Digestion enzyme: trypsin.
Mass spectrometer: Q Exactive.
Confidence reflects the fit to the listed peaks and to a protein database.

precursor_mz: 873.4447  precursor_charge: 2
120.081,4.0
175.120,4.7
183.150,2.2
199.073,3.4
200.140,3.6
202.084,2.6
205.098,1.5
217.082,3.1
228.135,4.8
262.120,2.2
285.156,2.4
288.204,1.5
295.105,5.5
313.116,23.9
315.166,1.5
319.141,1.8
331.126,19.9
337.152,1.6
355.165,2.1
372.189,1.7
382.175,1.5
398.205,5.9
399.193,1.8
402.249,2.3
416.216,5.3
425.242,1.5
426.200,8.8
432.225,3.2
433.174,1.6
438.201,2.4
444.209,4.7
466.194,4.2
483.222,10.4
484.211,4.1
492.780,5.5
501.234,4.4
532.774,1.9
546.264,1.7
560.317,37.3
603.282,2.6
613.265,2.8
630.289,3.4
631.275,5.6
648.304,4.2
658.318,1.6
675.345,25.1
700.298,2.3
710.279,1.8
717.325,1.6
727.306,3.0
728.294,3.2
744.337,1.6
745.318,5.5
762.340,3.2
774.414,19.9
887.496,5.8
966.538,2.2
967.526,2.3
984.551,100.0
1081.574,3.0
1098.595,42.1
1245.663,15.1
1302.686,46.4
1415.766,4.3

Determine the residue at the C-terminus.
R (arginine).

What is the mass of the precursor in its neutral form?
1744.875 Da [(m/z − 1.00728) × 2].

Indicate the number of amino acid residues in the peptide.
Residue count: 16.

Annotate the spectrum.
Imm-F	120.081
y1	175.120
b2-H2O	199.073
int(NL-CO)	200.140
int(SN)	202.084
int(GF)	205.098
b2	217.082
int(NL)	228.135
int(FN)	262.120
int(NLG)	285.156
y2	288.204
b3-H2O	313.116
int(SNL)	315.166
int(GFN)	319.141
b3	331.126
int(SNLG)	372.189
y3	402.249
a4	416.216
int(PIVD)	425.242
b4-H2O	426.200
int(NLGF)	432.225
b4	444.209
b5-H2O	483.222
b5-NH3	484.211
y9^2+	492.780
b5	501.234
y5	560.317
b6-H2O	630.289
b6-NH3	631.275
b6	648.304
y6-NH3	658.318
y6	675.345
b7-H2O	744.337
b7-NH3	745.318
b7	762.340
y7	774.414
y8	887.496
y9-H2O	966.538
y9-NH3	967.526
y9	984.551
y10-NH3	1081.574
y10	1098.595
y11	1245.663
y12	1302.686
y13	1415.766

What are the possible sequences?
  ESNLGFNPIVDGTNLR (prob. 99%)

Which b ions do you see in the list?
b2, b3, b4, b5, b6 and b7.

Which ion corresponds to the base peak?
m/z 984.551 = y9; the last 9 residues (PIVDGTNLR), charge 1+.